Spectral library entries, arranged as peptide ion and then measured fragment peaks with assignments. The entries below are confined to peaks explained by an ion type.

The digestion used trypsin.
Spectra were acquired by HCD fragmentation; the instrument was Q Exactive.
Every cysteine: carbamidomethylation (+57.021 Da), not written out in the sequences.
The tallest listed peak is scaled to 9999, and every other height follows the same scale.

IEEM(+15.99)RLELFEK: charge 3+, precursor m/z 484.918
<peaks>
	Mz 120.08 Int 9999 [immonium F]
	Mz 129.10 Int 8266 [y1-H2O+]
	Mz 130.09 Int 5571 [y1-NH3+]
	Mz 147.11 Int 5556 [y1+]
	Mz 638.33 Int 3693 [y10-CH4SO++]
	Mz 215.14 Int 3664 [a2+]
	Mz 102.06 Int 3630 [immonium E]
	Mz 258.14 Int 3366 [y2-H2O+]
	Mz 573.81 Int 2009 [y9-CH4SO++]
	Mz 276.15 Int 1745 [y2+]
	Mz 670.33 Int 1355 [y10++]
	Mz 917.44 Int 1233 [b7+]
	Mz 243.13 Int 1222 [b2+]
	Mz 423.22 Int 1187 [y3+]
	Mz 536.31 Int 972 [y4+]
	Mz 665.35 Int 776 [y5+]
	Mz 611.31 Int 749 [b5-CH4SO+]
	Mz 605.81 Int 643 [y9++]
	Mz 661.32 Int 546 [y10-H2O++]
	Mz 724.40 Int 545 [b6-CH4SO+]
</peaks>
ID confidence: confident

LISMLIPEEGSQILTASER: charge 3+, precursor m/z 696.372
<peaks>
	Mz 563.28 Int 9999 [y5+]
	Mz 676.36 Int 9696 [y6+]
	Mz 199.18 Int 7079 [a2+]
	Mz 332.17 Int 6122 [internal ISM]
	Mz 445.25 Int 5341 [b4+]
	Mz 227.10 Int 4714 [internal PE]
	Mz 427.24 Int 4331 [b4-H2O+]
	Mz 789.45 Int 4162 [y7+]
	Mz 199.11 Int 4096 [internal PE-CO]
	Mz 175.12 Int 3532 [y1+]
	Mz 558.33 Int 3181 [b5+]
	Mz 462.23 Int 3147 [y4+]
	Mz 1061.56 Int 2983 [y10+]
	Mz 1416.70 Int 2973 [y13+]
	Mz 1190.60 Int 2934 [y11+]
	Mz 173.13 Int 2922 [internal IS-CO]
	Mz 219.08 Int 2873 [internal SM]
	Mz 356.15 Int 2844 [internal PEE]
	Mz 227.17 Int 2311 [b2+]
	Mz 917.51 Int 2077 [y8+]
	Mz 628.25 Int 1988 [internal PEEGSQ]
	Mz 540.32 Int 1830 [b5-H2O+]
	Mz 708.85 Int 1817 [y13++]
	Mz 201.12 Int 1761 [internal IS]
	Mz 314.21 Int 1673 [b3+]
	Mz 391.19 Int 1577 [y3+]
	Mz 413.16 Int 1369 [internal PEEG]
	Mz 296.20 Int 1367 [b3-H2O+]
	Mz 658.35 Int 1255 [y6-H2O+]
	Mz 314.15 Int 1211 [internal ISM-H2O]
	Mz 187.07 Int 941 [internal EG]
</peaks>
ID confidence: confident